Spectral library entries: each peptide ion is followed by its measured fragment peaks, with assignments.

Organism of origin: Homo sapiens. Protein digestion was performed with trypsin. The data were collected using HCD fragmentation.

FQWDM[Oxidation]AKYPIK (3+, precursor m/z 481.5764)
[101.071:52] [immonium Q]
[102.055:43]
[103.055:59]
[110.072:109]
[115.050:63]
[115.087:11]
[120.081:1000] [immonium F]
[129.066:35]
[129.102:293] [y1-H2O]
[130.065:89]
[130.086:182] [y1-NH3]
[132.081:141]
[136.076:193] [immonium Y]
[141.102:22]
[143.118:52]
[147.113:208] [y1]
[155.118:11]
[156.077:10]
[157.133:21]
[158.061:11]
[159.092:212] [immonium W]
[159.112:59]
[165.102:153]
[170.060:54]
[171.113:29]
[173.128:22]
[175.119:51]
[180.102:11]
[183.113:30]
[183.149:54]
[185.165:31]
[186.089:45]
[187.087:115]
[187.106:11]
[197.129:21]
[199.070:21]
[199.181:21]
[200.140:47]
[201.123:32]
[211.144:26]
[215.139:26]
[216.097:11]
[219.149:22]
[223.063:21]
[228.135:19]
[229.116:15]
[233.164:39]
[240.134:12]
[242.081:39]
[243.133:19]
[246.124:181]
[251.102:11]
[257.125:24]
[258.099:10]
[258.145:40]
[259.107:34] [b2-NH3]
[260.197:25] [y2]
[261.160:12]
[263.070:13]
[266.161:28]
[270.123:24]
[274.118:66]
[275.125:36]
[276.133:33] [b2]
[284.171:60]
[285.088:12]
[294.182:11]
[298.119:32]
[310.115:11]
[315.145:87]
[357.249:79] [y3]
[375.223:59]
[413.145:12]
[414.214:27]
[456.220:21]
[485.275:11]
[486.260:31]
[494.259:19]
[503.288:28] [y4-NH3]
[520.313:51] [y4]
[543.256:10]
[560.181:23]
[561.266:12]
[593.350:35]
[607.340:28]
[607.819:28]
[617.353:12]
[626.359:70]
[672.340:10]
[689.359:112]
[719.445:24] [y6]
[720.433:11]
[729.339:11]
[917.510:23] [y8-CH4SO]
Probability correct: 0.99

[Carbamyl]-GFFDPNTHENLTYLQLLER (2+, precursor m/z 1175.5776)
[120.081:715] [immonium F]
[133.043:114]
[136.076:59] [immonium Y]
[158.092:270] [y1-NH3]
[175.119:584] [y1]
[177.102:113]
[184.108:61] [internal PN-CO]
[186.087:317]
[191.118:63]
[205.097:99]
[212.103:278] [internal PN]
[219.113:85]
[232.075:146]
[239.114:95] [internal TH]
[248.103:351] [b2]
[263.103:117] [internal FD]
[267.109:94] [internal HE]
[269.124:83]
[280.111:107]
[285.156:87]
[288.134:140]
[295.140:122] [internal PNT-H2O]
[304.162:174] [y2]
[305.161:92]
[308.106:99]
[313.151:379] [internal PNT]
[315.145:77]
[316.129:134]
[333.156:664]
[352.166:62]
[368.157:62] [internal THE]
[378.144:68]
[379.143:163]
[387.166:72]
[395.172:84] [b3]
[404.191:136]
[410.170:192] [internal FFD]
[417.245:218] [y3]
[422.216:98]
[423.133:175]
[450.209:146] [internal PNTH]
[451.266:523]
[467.192:109]
[510.195:85] [b4]
[530.329:277] [y4]
[552.176:76]
[564.224:75]
[566.292:187]
[579.251:257] [internal PNTHE]
[641.360:81] [y5-NH3]
[658.389:256] [y5]
[676.269:68]
[681.218:60]
[693.296:124] [internal PNTHEN]
[695.335:151]
[764.910:282] [y12++]
[771.472:326] [y6]
[806.370:86]
[815.436:126] [y13++]
[823.395:255]
[872.454:68] [y14++]
[903.961:102]
[911.974:232] [y15-H2O++]
[912.470:396] [y15-NH3++]
[920.981:840] [y15++]
[934.536:411] [y7]
[936.477:157]
[978.495:83] [y16++]
[1035.583:689] [y8]
[1037.511:105]
[1088.444:63] [b9]
[1094.546:489]
[1145.560:79]
[1148.667:349] [y9]
[1154.071:129]
[1154.574:249]
[1158.546:85]
[1167.062:66] [precursor-NH3++]
[1167.563:127] [precursor-NH3++ M+1]
[1195.596:414]
[1245.695:77]
[1246.682:64]
[1262.709:865] [y10]
[1266.631:484]
[1373.740:91] [y11-H2O]
[1374.737:123] [y11-NH3]
[1378.670:68]
[1391.752:1000] [y11]
[1395.671:346]
[1506.706:119]
[1524.713:321]
[1528.810:576] [y12]
[1629.863:227] [y13]
[1639.740:416]
[1726.876:60] [y14-NH3]
[1743.910:117] [y14]
[1786.823:302]
[1824.928:59]
[1840.947:357] [y15]
[1946.845:183]
Probability correct: 0.99